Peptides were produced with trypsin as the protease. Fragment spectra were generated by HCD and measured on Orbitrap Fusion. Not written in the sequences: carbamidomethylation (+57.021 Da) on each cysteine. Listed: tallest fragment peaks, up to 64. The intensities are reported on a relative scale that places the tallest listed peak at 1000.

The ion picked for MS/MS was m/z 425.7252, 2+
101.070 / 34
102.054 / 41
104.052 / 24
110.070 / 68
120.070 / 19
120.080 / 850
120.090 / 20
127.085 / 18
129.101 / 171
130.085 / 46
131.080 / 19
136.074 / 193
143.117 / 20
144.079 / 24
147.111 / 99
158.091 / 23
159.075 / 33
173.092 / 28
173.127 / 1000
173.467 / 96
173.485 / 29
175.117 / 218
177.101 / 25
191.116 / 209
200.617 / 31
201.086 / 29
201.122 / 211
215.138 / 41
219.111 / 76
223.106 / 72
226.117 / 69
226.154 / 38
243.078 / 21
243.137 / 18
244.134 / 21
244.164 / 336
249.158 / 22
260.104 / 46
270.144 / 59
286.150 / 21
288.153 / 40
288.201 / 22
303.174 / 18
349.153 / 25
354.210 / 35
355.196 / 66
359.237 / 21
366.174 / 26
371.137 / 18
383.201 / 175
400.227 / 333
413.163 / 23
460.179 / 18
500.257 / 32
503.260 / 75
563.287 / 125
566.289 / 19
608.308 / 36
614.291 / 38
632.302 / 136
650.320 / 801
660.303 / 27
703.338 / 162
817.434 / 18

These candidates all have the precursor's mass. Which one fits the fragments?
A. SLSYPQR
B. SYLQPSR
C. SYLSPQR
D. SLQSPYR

A; SLSYPQR. b and y ions matched to peaks: 7 for A, 2 for B, 4 for C and 3 for D.

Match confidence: near certain
Ion assignments:
mz,ion
175.117,y1
303.174,y2
400.227,y3
563.287,y4
650.320,y5
201.122,b2
288.153,b3
158.091,y1-NH3
286.150,y2-NH3
383.201,y3-NH3
270.144,b3-H2O
173.127,a2
226.117,int(PQ)
101.070,Q immonium
136.074,Y immonium